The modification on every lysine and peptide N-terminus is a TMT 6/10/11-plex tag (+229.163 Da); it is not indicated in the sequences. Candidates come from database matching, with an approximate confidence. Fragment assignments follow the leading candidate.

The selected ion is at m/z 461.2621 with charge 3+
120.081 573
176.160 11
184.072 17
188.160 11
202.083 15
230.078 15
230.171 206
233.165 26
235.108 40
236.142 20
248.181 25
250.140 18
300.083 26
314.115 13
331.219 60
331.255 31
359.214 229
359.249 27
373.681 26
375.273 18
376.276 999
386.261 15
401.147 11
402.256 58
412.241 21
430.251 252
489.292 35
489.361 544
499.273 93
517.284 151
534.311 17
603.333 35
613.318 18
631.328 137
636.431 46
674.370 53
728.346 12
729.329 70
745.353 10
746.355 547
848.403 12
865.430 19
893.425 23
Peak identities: 120.081 is immonium F, 184.072 is internal SN-H2O, 202.083 is internal SN, 230.078 is internal ND, 230.171 is tag ion, 331.219 is a1, 359.214 is b1, 359.249 is y1-NH3, 376.276 is y1, 402.256 is a2, 412.241 is b2-H2O, 430.251 is b2, 489.292 is a3, 489.361 is y2, 499.273 is b3-H2O, 517.284 is b3, 603.333 is a4, 613.318 is b4-H2O, 631.328 is b4, 636.431 is y3, 728.346 is b5-H2O, 729.329 is b5-NH3, 746.355 is b5, 865.430 is a6, 893.425 is b6
Proposed sequence: EASNDFIK
Match probability: 0.99
Calculated monoisotopic mass: 1380.7655 Da; Precursor mass error: -0.7 ppm; Explained intensity: 92%; Backbone bonds with an ion: 7 of 7; Protein: Isoform A of Arginine kinase 1 (Argk1, P48610-2); Protein's organism: Drosophila melanogaster; Order taken from the database: none

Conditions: The sample under study is from Drosophila melanogaster. The study asks how the skeletal muscle proteome of Drosophila changes with age, as part of work on the ubiquitin-conjugating enzyme UBE2D/eff in proteostasis. Thoraces from young (1-week) and old (8-week) male w1118 flies (5 biological replicates each) were TMT-labelled, pooled and fractionated, so every run holds all samples. Recorded for this sample: run type: fraction series; strain: w1118; material: thorax (skeletal muscle), male; mixed conditions: age 1 week and 8 weeks; fraction: 9. Digest: trypsin. MS/MS on Orbitrap Fusion, fragmentation by HCD.